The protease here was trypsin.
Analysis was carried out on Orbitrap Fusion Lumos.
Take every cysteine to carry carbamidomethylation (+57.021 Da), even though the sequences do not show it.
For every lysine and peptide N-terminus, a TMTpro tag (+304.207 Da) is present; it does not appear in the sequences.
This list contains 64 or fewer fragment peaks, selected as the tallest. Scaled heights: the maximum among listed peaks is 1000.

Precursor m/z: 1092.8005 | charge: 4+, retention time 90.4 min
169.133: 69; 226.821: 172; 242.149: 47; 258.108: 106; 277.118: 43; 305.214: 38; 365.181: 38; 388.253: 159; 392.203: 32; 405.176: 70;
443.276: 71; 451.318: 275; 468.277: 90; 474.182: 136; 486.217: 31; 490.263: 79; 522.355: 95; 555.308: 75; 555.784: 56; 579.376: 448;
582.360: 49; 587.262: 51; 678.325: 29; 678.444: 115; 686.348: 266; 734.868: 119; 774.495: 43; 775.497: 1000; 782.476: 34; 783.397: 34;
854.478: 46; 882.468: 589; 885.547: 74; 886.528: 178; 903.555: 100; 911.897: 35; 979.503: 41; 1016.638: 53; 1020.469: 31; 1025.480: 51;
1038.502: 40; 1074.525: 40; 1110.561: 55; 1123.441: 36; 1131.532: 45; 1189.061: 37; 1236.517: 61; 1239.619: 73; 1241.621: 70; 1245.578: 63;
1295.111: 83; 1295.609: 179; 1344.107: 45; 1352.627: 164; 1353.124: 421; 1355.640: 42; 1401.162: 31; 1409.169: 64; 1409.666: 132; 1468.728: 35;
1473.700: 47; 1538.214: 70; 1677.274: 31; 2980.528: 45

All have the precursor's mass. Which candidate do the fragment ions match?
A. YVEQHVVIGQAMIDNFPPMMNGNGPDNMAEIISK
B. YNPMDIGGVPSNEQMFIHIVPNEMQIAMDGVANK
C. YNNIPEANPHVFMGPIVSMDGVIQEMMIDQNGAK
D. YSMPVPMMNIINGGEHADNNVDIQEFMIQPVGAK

Option D.

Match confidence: 99%
Peak labels:
242.149: internal-IQ
258.108: internal-QE
277.118: internal-EF
305.214: intact tag
388.253: y5++
405.176: internal-QEF
451.318: y1+
468.277: b1+
474.182: internal-PMMN
486.217: internal-DIQE
522.355: y2+
555.308: b2+
579.376: y3+
587.262: internal-PMMNI
678.444: y4+
686.348: b3+
775.497: y5+
783.397: b4+
854.478: a5+
882.468: b5+
886.528: y6-NH3+
903.555: y6+
1016.638: y7+
1038.502: b16++
1110.561: b7+
1131.532: b18++
1245.578: b20++
1295.111: b21++
1295.609: b21++ M+1
1344.107: b22-NH3++
1352.627: b22++
1353.124: b22++ M+1
1355.640: b9+
1409.169: b23++
1409.666: b23++ M+1
1468.728: b10+